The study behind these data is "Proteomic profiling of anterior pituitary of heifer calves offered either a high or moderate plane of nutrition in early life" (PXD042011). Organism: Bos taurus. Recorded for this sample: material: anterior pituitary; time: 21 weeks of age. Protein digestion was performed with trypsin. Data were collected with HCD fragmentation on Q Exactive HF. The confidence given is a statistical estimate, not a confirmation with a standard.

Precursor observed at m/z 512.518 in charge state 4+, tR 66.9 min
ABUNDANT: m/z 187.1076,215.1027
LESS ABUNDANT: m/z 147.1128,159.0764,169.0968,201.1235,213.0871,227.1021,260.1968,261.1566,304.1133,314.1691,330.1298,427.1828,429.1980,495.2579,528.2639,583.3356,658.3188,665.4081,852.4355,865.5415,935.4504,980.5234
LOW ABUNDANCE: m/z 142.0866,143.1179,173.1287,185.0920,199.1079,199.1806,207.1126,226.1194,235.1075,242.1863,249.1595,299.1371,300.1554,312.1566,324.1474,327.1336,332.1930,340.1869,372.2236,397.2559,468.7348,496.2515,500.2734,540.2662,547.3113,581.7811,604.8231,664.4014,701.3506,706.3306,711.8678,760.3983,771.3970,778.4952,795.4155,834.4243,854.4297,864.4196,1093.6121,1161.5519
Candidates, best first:
1. VDVDVPDVDIKGPDWHLK [almost certain]
Mods: none
Chemical formula: C93H143N23O29
Share of listed intensity explained: 62%
Species: Bos taurus
Observed mass: 2046.043 Da
Order not fixed by the main ion series: V1-D2, D7-V8, P13-D14
Fragment ions: y1 at 147.11; PD-28 internal at 185.09; a2 at 187.11; PD internal at 213.09; b2 at 215.10; y2-18 at 242.19; y2 at 260.20; DVP internal at 312.16; b3 at 314.17; WH internal at 324.15; DVD internal at 330.13; y3 at 397.26; DVPD internal at 427.18; b4 at 429.20; a5 at 500.27; b5 at 528.26; PDVDI internal at 540.27; y9(2+) at 547.31; y4 at 583.34; y10(2+) at 604.82; y12(2+) at 711.87; y13(2+) at 760.40; y6 at 795.42; y7-18 at 834.42; y7 at 852.44; y8 at 980.52; y9 at 1093.61
Likely also present: RHPYFYAPELLYYANK (4+), giving y2 at 261.16; y3 at 332.19; y4 at 495.26; y5 at 658.32; b5 at 701.35; b6 at 864.42; b7 at 935.45; b9 at 1161.55